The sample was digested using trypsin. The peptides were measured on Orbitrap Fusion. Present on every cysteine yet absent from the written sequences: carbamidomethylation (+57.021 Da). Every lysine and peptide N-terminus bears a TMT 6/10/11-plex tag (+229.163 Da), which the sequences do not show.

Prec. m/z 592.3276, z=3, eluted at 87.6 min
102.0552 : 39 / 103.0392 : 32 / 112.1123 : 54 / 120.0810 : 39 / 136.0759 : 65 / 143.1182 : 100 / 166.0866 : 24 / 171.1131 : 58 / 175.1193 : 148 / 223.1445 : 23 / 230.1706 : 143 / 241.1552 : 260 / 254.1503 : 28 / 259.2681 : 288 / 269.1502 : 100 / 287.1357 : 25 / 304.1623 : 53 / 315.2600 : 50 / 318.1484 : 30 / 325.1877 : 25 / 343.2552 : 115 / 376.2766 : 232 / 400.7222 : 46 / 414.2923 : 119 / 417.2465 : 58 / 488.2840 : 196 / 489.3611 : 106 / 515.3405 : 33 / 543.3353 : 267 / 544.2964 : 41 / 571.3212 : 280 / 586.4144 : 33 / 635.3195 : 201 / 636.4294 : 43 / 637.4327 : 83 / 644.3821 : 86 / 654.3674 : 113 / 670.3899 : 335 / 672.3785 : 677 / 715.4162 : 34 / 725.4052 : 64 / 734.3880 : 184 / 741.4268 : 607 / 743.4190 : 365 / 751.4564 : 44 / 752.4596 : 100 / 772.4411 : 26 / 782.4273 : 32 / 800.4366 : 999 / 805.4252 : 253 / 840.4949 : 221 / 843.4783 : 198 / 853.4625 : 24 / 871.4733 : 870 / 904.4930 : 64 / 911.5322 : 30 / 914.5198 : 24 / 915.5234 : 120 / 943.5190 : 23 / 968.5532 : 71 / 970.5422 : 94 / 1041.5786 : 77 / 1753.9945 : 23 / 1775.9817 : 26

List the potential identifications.
IAEEAGAVAVM(ox)ALER
Match confidence: highly likely
Alternatives: none

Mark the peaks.
  175.12 y1
  304.16 y2
  417.25 y3
  488.28 y4
  635.32 y5
  734.39 y6
  805.43 y7
  904.49 y8
  343.26 b1
  414.29 b2
  543.34 b3
  672.38 b4
  743.42 b5
  800.44 b6
  871.47 b7
  970.54 b8
  1041.58 b9
  287.14 y2-NH3
  571.32 y5-CH4SO
  670.39 y6-CH4SO
  741.43 y7-CH4SO
  840.49 y8-CH4SO
  911.53 y9-CH4SO
  968.55 y10-CH4SO
  654.37 b4-H2O
  725.41 b5-H2O
  782.43 b6-H2O
  853.46 b7-H2O
  315.26 a1
  515.34 a3
  644.38 a4
  715.42 a5
  772.44 a6
  843.48 a7
  143.12 int. AV-CO
  171.11 int. AV
  318.15 int. AVM(ox)
  102.06 immonium E
  230.17 tag ion

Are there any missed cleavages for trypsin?
Count: 0.

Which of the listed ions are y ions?
y1, y2, y3, y4, y5, y6, y7 and y8.

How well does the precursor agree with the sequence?
Calculated m/z: 592.3239; error: +6.3 ppm.

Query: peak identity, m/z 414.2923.
The peak at m/z 414.2923 is b2: the first 2 residues (IA), charge 1+.